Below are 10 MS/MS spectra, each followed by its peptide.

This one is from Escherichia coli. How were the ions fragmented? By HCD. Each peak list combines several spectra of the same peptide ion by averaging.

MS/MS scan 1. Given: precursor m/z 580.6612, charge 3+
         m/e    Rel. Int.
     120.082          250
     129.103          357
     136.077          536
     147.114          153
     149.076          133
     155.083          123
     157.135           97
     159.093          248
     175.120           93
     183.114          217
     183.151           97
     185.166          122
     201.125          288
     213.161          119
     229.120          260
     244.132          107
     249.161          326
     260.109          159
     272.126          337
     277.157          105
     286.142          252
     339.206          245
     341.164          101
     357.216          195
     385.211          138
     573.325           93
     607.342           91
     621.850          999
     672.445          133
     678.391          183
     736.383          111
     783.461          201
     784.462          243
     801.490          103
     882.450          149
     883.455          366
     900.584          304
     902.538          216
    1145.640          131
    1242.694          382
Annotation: 129.103 -> y1-H2O; 147.114 -> y1; 155.083 -> int PG; 159.093 -> immonium W; 185.166 -> int VI-CO; 201.125 -> a2; 213.161 -> int VI; 229.120 -> b2; 272.126 -> int DGV; 286.142 -> b3; 341.164 -> int PGW; 357.216 -> y3-NH3; 385.211 -> b4; 573.325 -> y10++; 621.850 -> y11++; 672.445 -> y6; 678.391 -> y12++; 784.462 -> y7-NH3; 801.490 -> y7; 902.538 -> y8; 1145.640 -> y10; 1242.694 -> y11
ID: LDGVIPGWTEGLKNIK - very strong
Mods: none
Monoisotopic mass: 1738.9618 Da
Intensity explained: 59%

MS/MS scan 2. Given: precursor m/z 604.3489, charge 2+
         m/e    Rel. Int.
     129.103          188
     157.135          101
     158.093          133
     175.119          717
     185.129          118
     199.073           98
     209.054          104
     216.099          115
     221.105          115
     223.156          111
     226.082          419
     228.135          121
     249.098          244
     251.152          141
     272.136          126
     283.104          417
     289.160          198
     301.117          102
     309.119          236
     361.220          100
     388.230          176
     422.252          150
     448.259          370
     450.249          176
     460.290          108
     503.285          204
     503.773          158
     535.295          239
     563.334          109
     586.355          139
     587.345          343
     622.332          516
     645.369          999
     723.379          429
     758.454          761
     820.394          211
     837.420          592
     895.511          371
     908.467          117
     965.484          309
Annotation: 157.135 -> a2; 158.093 -> y1-NH3; 175.119 -> y1; 185.129 -> b2; 223.156 -> int HL-CO; 228.135 -> int QV; 251.152 -> int HL; 361.220 -> y3; 422.252 -> a4; 448.259 -> y8++; 450.249 -> b4; 460.290 -> y4; 503.285 -> y9-H2O++; 503.773 -> y9-NH3++; 563.334 -> b5; 645.369 -> y6; 758.454 -> y7; 895.511 -> y8
ID: LAQHLGQVVSR - very strong
Mods: none
Monoisotopic mass: 1206.6833 Da
Intensity explained: 48%

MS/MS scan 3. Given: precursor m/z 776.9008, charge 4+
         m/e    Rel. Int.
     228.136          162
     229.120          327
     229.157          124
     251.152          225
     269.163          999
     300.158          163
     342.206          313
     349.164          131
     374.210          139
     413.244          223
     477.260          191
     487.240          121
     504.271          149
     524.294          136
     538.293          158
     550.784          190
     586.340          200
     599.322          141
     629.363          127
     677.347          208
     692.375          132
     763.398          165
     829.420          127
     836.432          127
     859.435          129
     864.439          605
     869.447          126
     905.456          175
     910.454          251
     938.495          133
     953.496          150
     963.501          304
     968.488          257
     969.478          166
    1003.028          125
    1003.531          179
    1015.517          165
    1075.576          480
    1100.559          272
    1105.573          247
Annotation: 229.120 -> b2; 251.152 -> y2-H2O; 269.163 -> y2; 300.158 -> int DIA; 342.206 -> b3; 349.164 -> int GPGH; 374.210 -> int PLY; 413.244 -> b4; 538.293 -> b10++; 550.784 -> y9++; 586.340 -> y5; 599.322 -> b5; 677.347 -> y18+++; 763.398 -> y14++; 859.435 -> b24+++; 864.439 -> y7; 869.447 -> b16++; 910.454 -> y16++; 953.496 -> b18++; 963.501 -> y8; 1003.028 -> b19++; 1003.531 -> b19++ isotope; 1015.517 -> y18++; 1075.576 -> b10; 1100.559 -> y9
ID: LDIAWKGPGHPLYMTGPAVHVYDGFIHL - very strong
Mods: none
Monoisotopic mass: 3103.5742 Da
Intensity explained: 73%

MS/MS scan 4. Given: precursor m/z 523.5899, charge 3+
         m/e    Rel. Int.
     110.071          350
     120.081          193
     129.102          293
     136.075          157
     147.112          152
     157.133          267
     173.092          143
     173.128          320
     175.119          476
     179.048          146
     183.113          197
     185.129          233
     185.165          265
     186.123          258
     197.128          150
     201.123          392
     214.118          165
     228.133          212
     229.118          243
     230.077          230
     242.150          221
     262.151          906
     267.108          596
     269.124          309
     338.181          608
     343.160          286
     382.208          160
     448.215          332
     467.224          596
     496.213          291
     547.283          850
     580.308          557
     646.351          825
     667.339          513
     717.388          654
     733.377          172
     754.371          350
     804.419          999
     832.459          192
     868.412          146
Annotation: 136.075 -> immonium Y; 175.119 -> y1; 201.123 -> a2; 229.118 -> b2; 338.181 -> y2; 343.160 -> b3; 467.224 -> y3; 580.308 -> y4; 667.339 -> y5; 754.371 -> y6; 868.412 -> y7
ID: LDNVATSNSSIEYR - very strong
Mods: none
Monoisotopic mass: 1567.7478 Da
Intensity explained: 30%

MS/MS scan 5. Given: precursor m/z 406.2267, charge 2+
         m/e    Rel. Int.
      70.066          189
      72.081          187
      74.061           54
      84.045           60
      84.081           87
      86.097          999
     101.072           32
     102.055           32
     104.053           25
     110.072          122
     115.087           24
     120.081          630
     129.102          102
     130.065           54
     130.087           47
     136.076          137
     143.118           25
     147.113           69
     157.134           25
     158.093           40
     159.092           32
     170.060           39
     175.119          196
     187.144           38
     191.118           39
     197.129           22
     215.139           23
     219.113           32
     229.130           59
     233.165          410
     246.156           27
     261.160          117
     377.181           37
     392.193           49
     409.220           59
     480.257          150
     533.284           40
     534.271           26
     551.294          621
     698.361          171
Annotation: 86.097 -> immonium L/I; 120.081 -> immonium F; 136.076 -> immonium Y; 158.093 -> y1-NH3; 175.119 -> y1; 191.118 -> int FA-CO; 219.113 -> int FA; 229.130 -> y2-NH3; 233.165 -> a2; 246.156 -> y2; 261.160 -> b2; 377.181 -> int AAYA; 392.193 -> y3-NH3; 409.220 -> y3; 480.257 -> y4; 534.271 -> y5-NH3; 551.294 -> y5; 698.361 -> y6
ID: LFAAYAR - very strong
Mods: none
Monoisotopic mass: 810.4388 Da
Intensity explained: 74%

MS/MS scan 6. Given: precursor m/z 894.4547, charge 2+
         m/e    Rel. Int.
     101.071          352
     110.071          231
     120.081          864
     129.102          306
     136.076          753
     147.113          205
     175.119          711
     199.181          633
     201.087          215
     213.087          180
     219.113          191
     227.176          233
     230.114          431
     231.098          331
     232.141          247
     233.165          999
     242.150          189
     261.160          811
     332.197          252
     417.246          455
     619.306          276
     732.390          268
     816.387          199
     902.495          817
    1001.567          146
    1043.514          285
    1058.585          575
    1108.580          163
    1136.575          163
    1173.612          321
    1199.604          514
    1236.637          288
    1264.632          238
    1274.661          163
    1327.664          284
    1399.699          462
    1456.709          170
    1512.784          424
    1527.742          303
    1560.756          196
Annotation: 175.119 -> y1; 199.181 -> a2; 227.176 -> b2; 417.246 -> y3; 619.306 -> y5; 732.390 -> y6; 902.495 -> y8; 1001.567 -> y9; 1058.585 -> y10; 1173.612 -> y11; 1274.661 -> y12
ID: LLGDN(+0.98)TDGVGLLSDLER - very strong
Mods: deamidation on N5
Monoisotopic mass: 1786.8949 Da
Intensity explained: 31%

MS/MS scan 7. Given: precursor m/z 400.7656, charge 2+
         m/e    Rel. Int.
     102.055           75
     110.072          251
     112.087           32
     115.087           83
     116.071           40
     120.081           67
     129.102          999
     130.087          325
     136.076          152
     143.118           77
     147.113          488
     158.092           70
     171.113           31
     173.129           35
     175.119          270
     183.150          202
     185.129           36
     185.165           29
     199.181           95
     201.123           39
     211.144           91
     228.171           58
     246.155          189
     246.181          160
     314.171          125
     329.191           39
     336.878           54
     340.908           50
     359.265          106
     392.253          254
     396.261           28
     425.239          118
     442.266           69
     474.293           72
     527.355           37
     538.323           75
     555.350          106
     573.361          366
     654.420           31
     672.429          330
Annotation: 129.102 -> y1-H2O; 130.087 -> y1-NH3; 147.113 -> y1; 211.144 -> b2-NH3; 228.171 -> b2; 246.181 -> y2; 314.171 -> int VVD; 359.265 -> y3; 392.253 -> parent-NH3++; 425.239 -> b4-NH3; 442.266 -> b4; 474.293 -> y4; 527.355 -> a5; 538.323 -> b5-NH3; 555.350 -> b5; 573.361 -> y5; 654.420 -> b6; 672.429 -> y6
ID: KVVDIVK - very strong
Mods: none
Monoisotopic mass: 799.5167 Da
Intensity explained: 66%

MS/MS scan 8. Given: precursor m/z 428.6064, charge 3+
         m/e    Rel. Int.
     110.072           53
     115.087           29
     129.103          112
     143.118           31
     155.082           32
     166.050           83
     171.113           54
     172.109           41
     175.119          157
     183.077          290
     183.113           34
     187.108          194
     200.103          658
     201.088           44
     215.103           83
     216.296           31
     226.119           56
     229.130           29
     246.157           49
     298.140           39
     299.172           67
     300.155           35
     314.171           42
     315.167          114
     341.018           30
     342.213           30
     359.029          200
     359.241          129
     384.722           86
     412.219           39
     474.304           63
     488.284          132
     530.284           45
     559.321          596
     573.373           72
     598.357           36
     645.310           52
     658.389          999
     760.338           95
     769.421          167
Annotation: 129.103 -> y1-H2O; 474.304 -> y4; 573.373 -> y5; 598.357 -> b5
ID: LKNELIVAQKK - strong
Mods: none
Monoisotopic mass: 1282.7973 Da
Intensity explained: 6%

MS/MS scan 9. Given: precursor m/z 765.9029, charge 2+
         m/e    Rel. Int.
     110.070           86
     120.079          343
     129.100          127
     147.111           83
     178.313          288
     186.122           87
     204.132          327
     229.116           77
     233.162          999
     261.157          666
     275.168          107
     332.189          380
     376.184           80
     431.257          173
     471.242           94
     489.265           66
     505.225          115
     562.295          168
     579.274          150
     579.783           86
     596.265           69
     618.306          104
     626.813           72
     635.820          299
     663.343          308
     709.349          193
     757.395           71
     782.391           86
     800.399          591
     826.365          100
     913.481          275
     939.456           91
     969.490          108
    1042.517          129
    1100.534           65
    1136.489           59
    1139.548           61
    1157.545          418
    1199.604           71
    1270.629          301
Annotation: 110.070 -> immonium H; 120.079 -> immonium F; 129.100 -> y1-H2O; 147.111 -> y1; 186.122 -> y2-H2O; 204.132 -> y2; 229.116 -> int ID; 233.162 -> a2; 261.157 -> b2; 275.168 -> y3; 332.189 -> y4; 376.184 -> int FID; 431.257 -> y5; 471.242 -> int IDEL; 489.265 -> b4; 505.225 -> int FIDE; 562.295 -> y6; 579.274 -> y11++; 579.783 -> y11++ isotope; 618.306 -> b5; 626.813 -> y12-H2O++; 635.820 -> y12++; 663.343 -> y7; 709.349 -> y13++; 782.391 -> y8-H2O; 800.399 -> y8; 913.481 -> y9; 969.490 -> b8; 1042.517 -> y10; 1100.534 -> b9; 1139.548 -> y11-H2O; 1157.545 -> y11; 1199.604 -> b10; 1270.629 -> y12
ID: LFIDELHTMVGAGK - very strong
Mods: none
Monoisotopic mass: 1529.7912 Da
Intensity explained: 91%

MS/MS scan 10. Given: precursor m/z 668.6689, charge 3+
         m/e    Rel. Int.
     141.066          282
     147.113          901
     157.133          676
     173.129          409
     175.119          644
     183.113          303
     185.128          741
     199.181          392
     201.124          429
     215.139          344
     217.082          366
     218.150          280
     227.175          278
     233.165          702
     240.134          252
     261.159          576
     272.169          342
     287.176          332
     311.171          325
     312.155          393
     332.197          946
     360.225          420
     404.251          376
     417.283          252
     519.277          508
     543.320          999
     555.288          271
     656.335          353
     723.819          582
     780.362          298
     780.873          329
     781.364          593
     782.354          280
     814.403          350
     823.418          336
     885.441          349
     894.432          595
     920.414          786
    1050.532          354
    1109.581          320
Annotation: 147.113 -> y1; 157.133 -> a2; 185.128 -> b2; 332.197 -> b3; 404.251 -> y4; 519.277 -> y5; 656.335 -> y6; 723.819 -> y14++; 780.362 -> y15++; 780.873 -> y15++ isotope; 781.364 -> y15++ 2nd isotope; 814.403 -> y8; 885.441 -> y9
ID: LAFLITSDEEASAHN(+0.98)GTVK - very strong
Mods: deamidation on N15
Monoisotopic mass: 2002.9848 Da
Intensity explained: 38%